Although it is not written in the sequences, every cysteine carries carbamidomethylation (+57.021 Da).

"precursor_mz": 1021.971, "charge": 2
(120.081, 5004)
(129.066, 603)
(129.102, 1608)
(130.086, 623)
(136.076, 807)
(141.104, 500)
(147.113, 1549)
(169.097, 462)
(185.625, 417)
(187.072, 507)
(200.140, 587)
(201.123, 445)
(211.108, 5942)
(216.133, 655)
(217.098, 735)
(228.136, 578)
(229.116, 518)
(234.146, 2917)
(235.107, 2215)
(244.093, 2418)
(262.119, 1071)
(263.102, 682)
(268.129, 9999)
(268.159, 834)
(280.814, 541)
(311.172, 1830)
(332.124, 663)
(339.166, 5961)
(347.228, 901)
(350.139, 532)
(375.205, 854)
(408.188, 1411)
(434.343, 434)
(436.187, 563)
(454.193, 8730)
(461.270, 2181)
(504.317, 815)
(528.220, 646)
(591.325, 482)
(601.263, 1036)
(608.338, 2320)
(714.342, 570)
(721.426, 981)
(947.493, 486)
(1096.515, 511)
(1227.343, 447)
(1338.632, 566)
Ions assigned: 147.113 (y1+ +K), 234.146 (y2+ +S), 347.228 (y3+ +L), 461.270 (y4+ +N), 608.338 (y5+ +F), 721.426 (y6+ +L), 211.108 (b2+ +IN[Ammonia-loss]), 268.129 (b3+ +G), 339.166 (b4+ +A), 454.193 (b5+ +D), 601.263 (b6+ +F), 129.102 (y1-H2O+), 130.086 (y1-NH3+), 216.133 (y2-H2O+), 947.493 (y8-NH3+), 1338.632 (y11-NH3+), 436.187 (b5-H2O+), 311.172 (a4+), 129.066 (GA internal), 187.072 (AD internal), 200.140 (NL-CO internal), 201.123 (LS internal), 217.098 (FS-H2O internal), 228.136 (NL internal), 229.116 (DL internal), 235.107 (FS internal), 244.093 (QD internal), 262.119 (FN internal), 263.102 (DF internal), 375.205 (LFN internal), 120.081 (imm(F))
Assignment: IN[Ammonia-loss]GADFSDFEQDLFNLSK
P(correct): 70%
Could also be: anything else, probability 30%
Observed mass: 2041.927 Da

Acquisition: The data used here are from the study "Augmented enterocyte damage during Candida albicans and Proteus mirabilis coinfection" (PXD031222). Species listed for the study: Candida albicans and Proteus mirabilis HI4320. Recorded for this sample: strain: HI4320; medium: KBM cell culture medium; treatment: none (unconditioned medium); time: 5 h. Proteolysis: trypsin. Recorded on Q Exactive HF.